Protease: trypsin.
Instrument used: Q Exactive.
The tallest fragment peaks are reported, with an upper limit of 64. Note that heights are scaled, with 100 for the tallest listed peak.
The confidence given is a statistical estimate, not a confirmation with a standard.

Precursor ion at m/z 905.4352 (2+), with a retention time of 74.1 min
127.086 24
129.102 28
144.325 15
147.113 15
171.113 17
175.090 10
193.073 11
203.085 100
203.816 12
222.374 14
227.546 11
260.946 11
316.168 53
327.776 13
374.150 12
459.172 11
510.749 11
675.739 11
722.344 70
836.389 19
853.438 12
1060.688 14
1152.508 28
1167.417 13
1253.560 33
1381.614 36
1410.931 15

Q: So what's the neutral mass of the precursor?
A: That works out to 1808.856 Da: (m/z − 1.00728) × 2.

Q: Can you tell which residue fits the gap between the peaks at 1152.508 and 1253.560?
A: Gap of 101.052 observed, consistent with residue mass 101.048 for threonine (T).

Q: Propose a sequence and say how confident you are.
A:
* AMLLGATGC(cam)VNPSNYNK, very high, 99%

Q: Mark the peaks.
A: 203.085 [b2]; 722.344 [y6]; 316.168 [b3]; 1381.614 [y13]; 1253.560 [y11]; 1152.508 [y10]; 129.102 [y1-H2O]; 836.389 [y7]; 171.113 [internal LG]; 147.113 [y1]; 374.150 [internal C(cam)VN]; 175.090 [a2]

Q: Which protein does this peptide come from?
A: Alcohol dehydrogenase 5-like (LOC115569221, A0A671YHK2), residues 268 to 284.